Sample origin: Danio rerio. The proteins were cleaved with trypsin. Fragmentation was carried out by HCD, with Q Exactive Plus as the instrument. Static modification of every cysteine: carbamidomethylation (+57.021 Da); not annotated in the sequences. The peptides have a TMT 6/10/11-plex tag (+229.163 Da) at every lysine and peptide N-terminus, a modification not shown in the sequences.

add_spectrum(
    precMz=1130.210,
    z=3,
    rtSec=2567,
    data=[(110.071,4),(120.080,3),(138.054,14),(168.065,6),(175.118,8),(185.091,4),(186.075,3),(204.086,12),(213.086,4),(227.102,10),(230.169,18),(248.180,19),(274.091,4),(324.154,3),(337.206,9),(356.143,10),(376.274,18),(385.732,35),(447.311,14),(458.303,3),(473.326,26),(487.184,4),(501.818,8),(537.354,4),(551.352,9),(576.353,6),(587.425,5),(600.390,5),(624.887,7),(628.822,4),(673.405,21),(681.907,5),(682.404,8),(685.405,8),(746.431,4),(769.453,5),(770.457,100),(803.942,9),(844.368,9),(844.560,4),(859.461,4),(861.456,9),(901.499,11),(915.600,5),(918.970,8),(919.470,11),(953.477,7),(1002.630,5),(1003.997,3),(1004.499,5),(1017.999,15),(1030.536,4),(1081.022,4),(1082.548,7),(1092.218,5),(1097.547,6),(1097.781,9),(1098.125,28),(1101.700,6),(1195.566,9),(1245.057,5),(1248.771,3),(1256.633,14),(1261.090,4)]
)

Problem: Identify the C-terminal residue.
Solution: That is lysine (K).

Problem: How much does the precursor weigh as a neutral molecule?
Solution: M = (m/z − 1.00728) × 3 = 3387.608 Da.

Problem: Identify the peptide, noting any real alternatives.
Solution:
#1 KSGLASVFNEDDDS[Phospho]EPEEMPPEAK, probability 99%

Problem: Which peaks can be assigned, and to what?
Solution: 376.274 is y1, 447.311 is y2, 576.353 is y3, 673.405 is y4, 337.206 is y4^2+, 770.457 is y5, 385.732 is y5^2+, 901.499 is y6, 1030.536 is y7, 1256.633 is y9, 628.822 is y9^2+, 587.425 is b1, 844.560 is b4, 915.600 is b5, 458.303 is b5^2+, 1002.630 is b6, 501.818 is b6^2+, 1101.700 is b7, 551.352 is b7^2+, 1248.771 is b8, 624.887 is b8^2+, 681.907 is b9^2+, 746.431 is b10^2+, 803.942 is b11^2+, 861.456 is b12^2+, 918.970 is b13^2+, 953.477 is b14-H3PO4^2+, 1017.999 is b15-H3PO4^2+, 1195.566 is b18-H3PO4^2+, 1261.090 is b19-H3PO4^2+, 1097.547 is precursor-H3PO4^3+, 227.102 is int EP, 324.154 is int PPE, 356.143 is int EPE, 487.184 is int PEEM, 120.080 is imm F, 230.169 is cleaved tag, 682.404 is b9^2+ 13C, 919.470 is b13^2+ 13C

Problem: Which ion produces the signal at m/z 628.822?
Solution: The peak at m/z 628.822 is y9^2+: the last 9 residues (PEEMPPEAK), charge 2+.

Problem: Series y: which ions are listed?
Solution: y1, y2, y3, y4, y5, y6, y7 and y9.

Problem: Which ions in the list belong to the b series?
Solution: b1, b4, b5, b6, b7, b8, b9, b10, b11, b12 and b13.

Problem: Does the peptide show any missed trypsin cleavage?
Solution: missed=1; after K1.